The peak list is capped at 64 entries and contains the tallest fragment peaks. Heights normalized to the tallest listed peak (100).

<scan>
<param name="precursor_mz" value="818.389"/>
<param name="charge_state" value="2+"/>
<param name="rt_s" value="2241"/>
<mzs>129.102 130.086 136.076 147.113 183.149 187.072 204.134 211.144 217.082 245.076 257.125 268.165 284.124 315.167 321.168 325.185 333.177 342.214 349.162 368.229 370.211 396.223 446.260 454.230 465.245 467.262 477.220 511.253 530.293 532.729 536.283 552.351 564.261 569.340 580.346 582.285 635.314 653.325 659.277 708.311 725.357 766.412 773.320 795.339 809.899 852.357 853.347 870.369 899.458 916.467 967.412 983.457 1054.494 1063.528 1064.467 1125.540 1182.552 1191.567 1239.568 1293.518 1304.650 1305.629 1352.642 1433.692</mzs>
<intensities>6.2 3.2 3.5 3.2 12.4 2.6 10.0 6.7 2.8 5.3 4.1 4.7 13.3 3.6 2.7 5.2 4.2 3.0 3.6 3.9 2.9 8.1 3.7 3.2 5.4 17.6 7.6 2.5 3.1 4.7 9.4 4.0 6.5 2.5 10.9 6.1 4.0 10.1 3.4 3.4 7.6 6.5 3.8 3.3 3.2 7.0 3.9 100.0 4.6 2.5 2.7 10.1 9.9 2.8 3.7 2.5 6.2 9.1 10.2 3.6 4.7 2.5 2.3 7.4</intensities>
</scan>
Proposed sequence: DAPLGGAAIPGGHQSGSSG (99%)
Chemical formula: C67H106N22O26
Monoisotopic mass: 1634.7649 Da
Intensity explained: 64%
Cleavages seen: 10 of 18
Protein: Starch-binding domain-containing protein 1 (STBD1, O95210)
Organism: Homo sapiens
Ion assignments: 183.149 internal PL-CO, 187.072 b2, 211.144 internal PL, 257.125 internal GGAA, 268.165 internal PLG, 284.124 b3, 325.185 internal PLGG, 349.162 internal PGGH, 396.223 internal PLGGA, 454.230 b5, 467.262 internal PLGGAA, 477.220 internal PGGHQ, 511.253 b6, 582.285 b7, 635.314 b8-H2O, 653.325 b8, 659.277 y7, 725.357 y17++, 766.412 b9, 773.320 y9, 852.357 y10-H2O, 853.347 y10-NH3, 870.369 y10, 983.457 y11, 1054.494 y12, 1125.540 y13, 1182.552 y14, 1239.568 y15, 1352.642 y16

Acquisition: The sample comes from Homo sapiens. Experimental condition: method: Q Exactive, LC-MS/MS. For these spectra the fragmentation method was HCD.